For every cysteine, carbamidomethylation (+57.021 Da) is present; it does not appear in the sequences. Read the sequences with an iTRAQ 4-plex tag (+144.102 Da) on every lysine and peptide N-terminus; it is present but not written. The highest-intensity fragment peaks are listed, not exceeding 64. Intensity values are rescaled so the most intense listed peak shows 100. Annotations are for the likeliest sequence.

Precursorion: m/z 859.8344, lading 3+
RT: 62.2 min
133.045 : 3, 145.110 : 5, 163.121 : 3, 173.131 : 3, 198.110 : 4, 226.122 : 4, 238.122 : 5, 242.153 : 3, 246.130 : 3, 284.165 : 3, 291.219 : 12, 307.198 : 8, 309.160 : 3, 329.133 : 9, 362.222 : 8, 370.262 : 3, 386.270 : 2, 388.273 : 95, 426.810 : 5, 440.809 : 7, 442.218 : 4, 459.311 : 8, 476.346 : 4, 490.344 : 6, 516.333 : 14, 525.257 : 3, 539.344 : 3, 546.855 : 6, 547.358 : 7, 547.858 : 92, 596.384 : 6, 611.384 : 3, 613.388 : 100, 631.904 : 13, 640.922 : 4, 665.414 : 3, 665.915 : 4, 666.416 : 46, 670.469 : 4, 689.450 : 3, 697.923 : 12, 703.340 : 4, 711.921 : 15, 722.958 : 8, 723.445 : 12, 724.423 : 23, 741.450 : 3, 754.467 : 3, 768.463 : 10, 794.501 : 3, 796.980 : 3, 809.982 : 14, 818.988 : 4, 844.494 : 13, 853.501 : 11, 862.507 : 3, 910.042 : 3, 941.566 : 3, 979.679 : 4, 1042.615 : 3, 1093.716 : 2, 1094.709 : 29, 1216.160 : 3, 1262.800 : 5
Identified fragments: 291.219 y1; 388.273 y2; 459.311 y3; 516.333 y4; 613.388 y5; 307.198 y5++; 741.450 y6; 941.566 y8; 1042.615 y9; 670.469 b3; 440.809 b5++; 979.679 b6; 490.344 b6++; 1094.709 b7; 547.858 b7++; 596.384 b8++; 1262.800 b9; 631.904 b9++; 711.921 b10++; 768.463 b11++; 818.988 b12++; 862.507 b13++; 370.262 y2-H2O; 724.423 y6-NH3; 539.344 b7-NH3++; 809.982 b12-H2O++; 853.501 b13-H2O++; 910.042 b14-H2O++; 226.122 QP internal; 242.153 IQ internal; 329.133 PAC internal; 442.218 PACI internal; 794.501 PKPLVD internal; 133.045 immonium C(cam); 145.110 intact tag
Match: RPKPLVDPACITSIQPGAPK - 99%
Chemical formula: C107[13C]9H197N30[15N]3O30S
Calculated mass: 2576.4838 Da
Error: -0.9 ppm
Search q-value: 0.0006
Protein: Serine/threonine-protein kinase PAK 4 (PAK4, O96013)

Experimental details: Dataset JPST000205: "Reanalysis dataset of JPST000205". The sample is from Homo sapiens. Enzyme: trypsin. The instrument in this experiment was LTQ Orbitrap Velos.